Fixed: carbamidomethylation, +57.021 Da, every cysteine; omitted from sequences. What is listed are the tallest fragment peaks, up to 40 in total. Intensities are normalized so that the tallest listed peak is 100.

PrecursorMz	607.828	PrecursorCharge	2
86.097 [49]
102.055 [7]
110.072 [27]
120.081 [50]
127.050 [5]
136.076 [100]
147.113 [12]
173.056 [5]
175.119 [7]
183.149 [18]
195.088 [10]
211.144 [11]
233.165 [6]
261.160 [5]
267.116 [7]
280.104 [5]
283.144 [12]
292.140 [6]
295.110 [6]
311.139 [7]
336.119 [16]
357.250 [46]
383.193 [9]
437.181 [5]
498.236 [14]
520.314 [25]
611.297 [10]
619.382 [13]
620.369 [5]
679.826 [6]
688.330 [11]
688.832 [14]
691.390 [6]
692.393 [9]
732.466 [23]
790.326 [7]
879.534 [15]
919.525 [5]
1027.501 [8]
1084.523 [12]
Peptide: GDYFLVYPIK
Conf.: near certain, 99%
PTMs: none; Chemical formula: C61H87N11O15; Calculated mass: 1213.6383 Da; Intensity explained: 67%; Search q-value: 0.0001; Precursor neutral mass: 1213.641 Da
Matched peaks:
ion	m/z
Imm-L/I	86.097
Imm-F	120.081
Imm-Y	136.076
y(1)	147.113
b(2)	173.056
internal PI-CO	183.149
internal PI	211.144
internal FL-CO	233.165
internal FL	261.160
internal YF-CO	283.144
internal YF	311.139
b(3)	336.119
y(3)	357.250
y(4)	520.314
y(5)	619.382
y(6)	732.466
y(7)	879.534

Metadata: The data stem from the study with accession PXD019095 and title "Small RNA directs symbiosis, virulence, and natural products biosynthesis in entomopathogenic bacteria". This sample is of Photorhabdus laumondii origin. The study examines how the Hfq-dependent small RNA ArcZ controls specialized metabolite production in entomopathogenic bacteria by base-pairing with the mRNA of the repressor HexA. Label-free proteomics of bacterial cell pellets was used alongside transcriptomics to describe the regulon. Cleaved with trypsin. Analysis was carried out on Q Exactive.